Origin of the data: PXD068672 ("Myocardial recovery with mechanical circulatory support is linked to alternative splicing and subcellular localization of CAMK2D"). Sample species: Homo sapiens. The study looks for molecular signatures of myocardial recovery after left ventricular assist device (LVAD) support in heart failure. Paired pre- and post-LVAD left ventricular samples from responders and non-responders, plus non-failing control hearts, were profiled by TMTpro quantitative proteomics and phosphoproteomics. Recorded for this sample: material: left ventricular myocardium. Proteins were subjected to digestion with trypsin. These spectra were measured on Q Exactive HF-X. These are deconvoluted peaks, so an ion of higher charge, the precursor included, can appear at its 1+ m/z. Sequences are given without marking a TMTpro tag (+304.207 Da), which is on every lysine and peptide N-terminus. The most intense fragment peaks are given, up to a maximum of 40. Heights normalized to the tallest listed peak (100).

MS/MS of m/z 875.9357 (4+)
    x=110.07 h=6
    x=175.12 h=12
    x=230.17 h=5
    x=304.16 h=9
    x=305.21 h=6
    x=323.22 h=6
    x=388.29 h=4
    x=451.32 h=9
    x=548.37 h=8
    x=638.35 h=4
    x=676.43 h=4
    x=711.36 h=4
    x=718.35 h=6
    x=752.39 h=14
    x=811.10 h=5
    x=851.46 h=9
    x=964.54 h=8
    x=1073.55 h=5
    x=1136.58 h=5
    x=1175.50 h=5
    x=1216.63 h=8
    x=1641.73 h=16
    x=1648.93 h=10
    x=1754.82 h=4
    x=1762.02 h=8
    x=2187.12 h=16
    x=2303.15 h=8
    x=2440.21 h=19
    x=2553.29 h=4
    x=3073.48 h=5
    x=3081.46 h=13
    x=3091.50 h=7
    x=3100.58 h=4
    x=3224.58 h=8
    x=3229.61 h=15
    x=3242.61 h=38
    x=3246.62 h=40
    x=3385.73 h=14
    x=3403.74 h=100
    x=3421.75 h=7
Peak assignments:
* 110.07 = imm. H
* 175.12 = y1
* 304.16 = y2
* 305.21 = intact tag
* 638.35 = b3
* 718.35 = y5
* 752.39 = b4
* 851.46 = b5
* 964.54 = b6
* 1216.63 = b8
* 1641.73 = y13-H3PO4
* 1648.93 = b9
* 1754.82 = y14-H3PO4
* 1762.02 = b10
* 2187.12 = y15-H3PO4
Interpretation: GFENVIHDKLPLQES[Phospho]EEEEREER
Posterior probability: 0.90
Modifications: phosphorylation on S15
Chemical formula: C135[13C]14H237N36[15N]4O54P
Intensity explained: 29%
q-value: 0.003
Protein: Nuclear autoantigen Sp-100 (SP100, P23497)
Protein positions: 143-165
Species: Homo sapiens
Measured neutral mass: 3499.714 Da